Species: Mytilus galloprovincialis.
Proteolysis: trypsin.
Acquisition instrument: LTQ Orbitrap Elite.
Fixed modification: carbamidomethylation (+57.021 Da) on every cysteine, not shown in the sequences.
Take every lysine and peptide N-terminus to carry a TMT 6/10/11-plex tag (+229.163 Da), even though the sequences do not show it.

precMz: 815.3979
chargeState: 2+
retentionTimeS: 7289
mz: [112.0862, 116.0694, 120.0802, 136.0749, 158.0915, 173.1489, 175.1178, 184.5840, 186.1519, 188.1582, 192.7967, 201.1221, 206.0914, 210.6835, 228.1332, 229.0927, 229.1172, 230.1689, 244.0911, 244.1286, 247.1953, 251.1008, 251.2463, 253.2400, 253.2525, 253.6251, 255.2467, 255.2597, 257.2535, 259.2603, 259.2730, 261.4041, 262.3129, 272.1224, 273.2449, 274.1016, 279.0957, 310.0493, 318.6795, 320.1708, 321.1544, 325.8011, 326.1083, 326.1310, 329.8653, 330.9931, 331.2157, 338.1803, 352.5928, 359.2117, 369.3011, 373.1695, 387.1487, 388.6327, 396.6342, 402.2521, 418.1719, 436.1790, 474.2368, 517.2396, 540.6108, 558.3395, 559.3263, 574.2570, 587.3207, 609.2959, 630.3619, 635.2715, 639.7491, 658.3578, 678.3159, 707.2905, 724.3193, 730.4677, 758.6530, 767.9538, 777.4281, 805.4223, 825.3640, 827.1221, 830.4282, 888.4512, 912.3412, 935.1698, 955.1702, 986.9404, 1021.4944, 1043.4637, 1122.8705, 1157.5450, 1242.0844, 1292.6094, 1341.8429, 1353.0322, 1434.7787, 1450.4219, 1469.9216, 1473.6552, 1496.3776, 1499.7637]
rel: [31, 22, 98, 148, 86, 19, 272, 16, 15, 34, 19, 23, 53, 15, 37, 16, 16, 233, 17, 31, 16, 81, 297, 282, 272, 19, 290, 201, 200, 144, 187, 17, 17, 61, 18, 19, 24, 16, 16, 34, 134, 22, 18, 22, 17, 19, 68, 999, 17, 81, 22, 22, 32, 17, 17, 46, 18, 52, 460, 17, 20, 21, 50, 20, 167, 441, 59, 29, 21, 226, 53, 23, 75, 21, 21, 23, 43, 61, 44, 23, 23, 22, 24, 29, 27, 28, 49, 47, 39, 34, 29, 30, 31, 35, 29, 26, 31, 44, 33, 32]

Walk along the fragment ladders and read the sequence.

Precursor at m/z 815.3979 and 2+, hence neutral mass 1628.781 Da.

y-ion ladder, read starting at the C-terminus, from H2O plus a proton (19.018):
y1 175.1178: +156.1000 = R
y2 338.1803: +163.0625 = Y
y 609.2959: +271.1156 = a gap that fits D + R (order open)
y 724.3193: +115.0234 = maybe D
y 825.3640: +101.0447 = T
y 1043.4637: +218.0997 = a gap that fits A + F (order open)
Subtract the last y ion from the whole peptide (MH+): 586.32 = an unread stretch

Beginning at a proton (1.007), read the b ions from the N-terminus:
b1 359.2117: +358.2044 = E with the terminal +229.16
b2 474.2368: +115.0251 = D
b3 587.3207: +113.0839 = L/I
b4 658.3578: +71.0371 = A
b5 805.4223: +147.0645 = F
b7 1021.4944: +216.0721 = a gap that fits D + T, or E + S (order open)
b 1292.6094: +271.1150 = a gap that fits D + R (order open)
From the last b ion to the whole peptide (MH+ - H2O): 319.17 = a gap that fits R + Y (order open)

So far the sequence reads EDLAFT[115.0234][271.1150]YR, with masses in place of the unread parts. Each L may be isoleucine.

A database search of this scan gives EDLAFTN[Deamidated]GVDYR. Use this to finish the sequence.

N[Deamidated] accounts for the 115.0234 gap (calc. 115.027).
GVD accounts for the 271.1150 gap (calc. 271.117).
Whole peptide: calculated 1628.789 Da, measured 1628.781.

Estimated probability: 99%
Fragment annotation:
y(1) 175.1178
y(2) 338.1803
y(5) 609.2959
y(6) 724.3193
y(7) 825.3640
y(9) 1043.4637
b(1) 359.2117
b(2) 474.2368
b(3) 587.3207
b(4) 658.3578
b(5) 805.4223
b(7) 1021.4944
b(10) 1292.6094
y(1)-NH3 158.0915
y(2)-H2O 320.1708
y(2)-NH3 321.1544
y(3)-NH3 436.1790
y(6)-NH3 707.2905
b(6)-H2O 888.4512
a(1) 331.2157
a(3) 559.3263
a(4) 630.3619
a(5) 777.4281
internal DL-CO 201.1221
internal DL 229.1172
internal DY-CO 251.1008
internal N[Deamidated]GV 272.1224
internal TN[Deamidated]G 274.1016
internal DY 279.0957
internal TN[Deamidated]GV 373.1695
internal N[Deamidated]GVD 387.1487
Imm-R-NH3 112.0862
Imm-F 120.0802
Imm-Y 136.0749
cleaved tag 230.1689